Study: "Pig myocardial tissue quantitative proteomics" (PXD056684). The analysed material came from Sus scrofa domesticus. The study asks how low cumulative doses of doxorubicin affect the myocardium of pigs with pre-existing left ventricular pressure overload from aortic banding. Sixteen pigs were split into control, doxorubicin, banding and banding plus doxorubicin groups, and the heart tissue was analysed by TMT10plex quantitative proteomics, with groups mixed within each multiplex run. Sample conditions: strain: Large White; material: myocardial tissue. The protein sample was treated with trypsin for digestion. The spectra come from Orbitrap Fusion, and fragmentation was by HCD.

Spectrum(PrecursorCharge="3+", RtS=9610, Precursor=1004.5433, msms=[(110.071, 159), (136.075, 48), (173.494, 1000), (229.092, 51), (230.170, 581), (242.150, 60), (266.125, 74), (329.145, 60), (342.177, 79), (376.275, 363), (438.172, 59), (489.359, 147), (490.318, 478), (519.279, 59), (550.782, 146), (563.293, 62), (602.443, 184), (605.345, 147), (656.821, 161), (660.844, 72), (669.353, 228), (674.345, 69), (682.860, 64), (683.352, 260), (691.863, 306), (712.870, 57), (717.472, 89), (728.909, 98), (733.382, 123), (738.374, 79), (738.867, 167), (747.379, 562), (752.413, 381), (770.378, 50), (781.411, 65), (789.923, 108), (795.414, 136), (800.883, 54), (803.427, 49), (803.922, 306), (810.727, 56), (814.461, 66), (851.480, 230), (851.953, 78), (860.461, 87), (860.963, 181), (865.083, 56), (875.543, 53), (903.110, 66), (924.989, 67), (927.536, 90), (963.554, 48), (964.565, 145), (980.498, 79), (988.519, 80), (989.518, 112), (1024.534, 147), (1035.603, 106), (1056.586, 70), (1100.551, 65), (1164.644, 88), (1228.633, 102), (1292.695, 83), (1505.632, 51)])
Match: NNIDK[TMT6plex]LEGDHQLIQEALVFDNK[TMT6plex] 0.99
Molecular formula: C127[13C]8H217N33[15N]2O42 | Intensity explained: 58% | Source protein: Actinin alpha 2 (ACTN2, A0A8D1QD64) | Residues: 690-711 | Precursor neutral mass: 3010.608 Da | Residues the ladder does not order: D4-K5, G8-D9
Ion assignments: y(1)+ = 376.275 | y(2)+ = 490.318 | y(3)+ = 605.345 | y(4)+ = 752.413 | y(5)+ = 851.480 | y(6)+ = 964.565 | y(7)+ = 1035.603 | y(8)+ = 1164.644 | y(9)+ = 1292.695 | b(2)+ = 229.092 | b(3)+ = 342.177 | b(5)+ = 814.461 | b(6)+ = 927.536 | b(7)+ = 1056.586 | b(9)+ = 1228.633 | b(10)++ = 683.352 | b(11)++ = 747.379 | b(12)++ = 803.922 | b(13)++ = 860.461 | b(16)++ = 1024.534 | b(10)-H2O++ = 674.345 | b(11)-H2O++ = 738.374 | b(11)-NH3++ = 738.867 | b(12)-NH3++ = 795.414 | b(13)-NH3++ = 851.953 | b(15)-NH3++ = 980.498 | internal QL = 242.150 | internal HQ = 266.125 | internal QEA = 329.145 | internal GDHQ = 438.172 | imm. H = 110.071 | intact tag = 230.170